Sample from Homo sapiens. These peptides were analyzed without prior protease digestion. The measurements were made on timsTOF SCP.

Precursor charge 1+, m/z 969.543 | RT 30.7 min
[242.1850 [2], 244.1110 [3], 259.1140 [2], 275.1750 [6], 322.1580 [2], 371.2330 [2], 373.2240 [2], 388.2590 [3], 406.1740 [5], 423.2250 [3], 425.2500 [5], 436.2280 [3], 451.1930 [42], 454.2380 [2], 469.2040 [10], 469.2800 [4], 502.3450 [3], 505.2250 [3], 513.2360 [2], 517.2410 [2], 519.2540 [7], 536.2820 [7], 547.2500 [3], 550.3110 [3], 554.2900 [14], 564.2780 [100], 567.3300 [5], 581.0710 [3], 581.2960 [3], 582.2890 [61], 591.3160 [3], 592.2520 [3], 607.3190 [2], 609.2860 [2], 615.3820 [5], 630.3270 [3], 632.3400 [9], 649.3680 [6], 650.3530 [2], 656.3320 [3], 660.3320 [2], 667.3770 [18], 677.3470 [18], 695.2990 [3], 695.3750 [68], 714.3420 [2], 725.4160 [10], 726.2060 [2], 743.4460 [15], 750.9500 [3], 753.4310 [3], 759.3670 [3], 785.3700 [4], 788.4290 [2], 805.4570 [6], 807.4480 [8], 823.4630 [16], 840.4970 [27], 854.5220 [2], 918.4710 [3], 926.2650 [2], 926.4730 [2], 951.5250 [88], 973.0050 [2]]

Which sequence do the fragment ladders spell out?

The precursor at m/z 969.543 with charge 1+ has a neutral mass of 968.536 Da.

Beginning at water plus a proton (19.018), read the y ions from the C-terminus:
y2 275.1750: +256.1572 = a gap consistent with K + Q
y3 388.2590: +113.0840 = L/I
y5 615.3820: +227.1230 = a gap consistent with A + R, or L/I + N, or Q + V
y6 743.4460: +128.0640 = Q
y7 840.4970: +97.0510 = P
Remainder from the last y ion to MH+: 129.05 = E

b fragments, read from the N-terminus, starting with one proton (1.007):
b ion 469.2040: +468.1967 = unidentified residues
b ion 582.2890: +113.0850 = L/I
b ion 695.3750: +113.0860 = L/I
b ion 823.4630: +128.0880 = K
Delta (MH+ - H2O - last b): 128.07 = Q

From b 469.2040, y 615.3820 and the neutral mass: 114.04 = N

Spectrum assigned to EPQNLIKQ (calc. 968.529 Da). The mass differences alone cannot distinguish L from I.

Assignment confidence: secure
Matched peaks: b5-H2O+ 564.2780; prec-H2O+ 951.5250; b6+ 695.3750; b5+ 582.2890; b4-H2O+ 451.1930; y7+ 840.4970; b6-H2O+ 677.3470; a6+ 667.3770; b7+ 823.4630; y6+ 743.4460; a5+ 554.2900; b4+ 469.2040; y2+ 275.1750; b7-H2O+ 805.4570; y5+ 615.3820; internal-QNLI 469.2800; y3+ 388.2590; internal-IK 242.1850